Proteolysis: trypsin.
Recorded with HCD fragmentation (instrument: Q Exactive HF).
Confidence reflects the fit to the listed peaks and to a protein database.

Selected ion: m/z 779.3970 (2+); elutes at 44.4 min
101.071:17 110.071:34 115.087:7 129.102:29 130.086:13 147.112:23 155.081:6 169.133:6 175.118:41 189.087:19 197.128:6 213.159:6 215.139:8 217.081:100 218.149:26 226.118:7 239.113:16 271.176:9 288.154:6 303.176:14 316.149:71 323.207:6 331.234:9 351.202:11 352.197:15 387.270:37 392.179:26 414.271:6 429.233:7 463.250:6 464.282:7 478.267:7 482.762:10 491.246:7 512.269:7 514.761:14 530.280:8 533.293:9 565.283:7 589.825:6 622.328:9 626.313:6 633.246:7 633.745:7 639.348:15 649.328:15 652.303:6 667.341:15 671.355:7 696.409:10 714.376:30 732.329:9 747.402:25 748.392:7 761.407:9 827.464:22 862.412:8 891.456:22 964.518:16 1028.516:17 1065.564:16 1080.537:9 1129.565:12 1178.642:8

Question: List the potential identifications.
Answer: SEVLTHIGNEM(ox)LAK
Assignment confidence: 99%

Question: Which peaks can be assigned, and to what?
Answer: y1 +K = 147.112 | y2 +A = 218.149 | y3 +L = 331.234 | y4 +M(ox) = 478.267 | y8 = 891.456 | y9 +H = 1028.516 | y9^2 = 514.761 | y10 +T = 1129.565 | y10^2 = 565.283 | y12^2 +VL = 671.355 | b2 +SE = 217.081 | b3 +V = 316.149 | b4 +L = 429.233 | b5 +T = 530.280 | b6 +H = 667.341 | b10 = 1080.537 | y1-H2O = 129.102 | y1-NH3 = 130.086 | y4-CH4SO = 414.271 | y7-CH4SO = 714.376 | y8-CH4SO = 827.464 | y9-CH4SO = 964.518 | y9-CH4SO^2 = 482.762 | y10-CH4SO = 1065.564 | y11-CH4SO = 1178.642 | b5-H2O = 512.269 | b6-H2O = 649.328 | a2 = 189.087 | a3 = 288.154 | a6 = 639.348 | parent-CH4SO^2 = 747.402 | int LT-H2O = 197.128 | int VL = 213.159 | int LT = 215.139 | int TH = 239.113 | int LTH = 352.197 | imm H = 110.071

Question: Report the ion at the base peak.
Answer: The peak at m/z 217.081 belongs to b2, i.e. the first 2 residues (SE), charge 1+.

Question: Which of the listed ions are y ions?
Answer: y1, y2, y3, y4, y8, y9, y10 and y12.

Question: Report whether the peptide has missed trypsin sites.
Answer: It has none.

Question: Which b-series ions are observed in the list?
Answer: b2, b3, b4, b5, b6 and b10.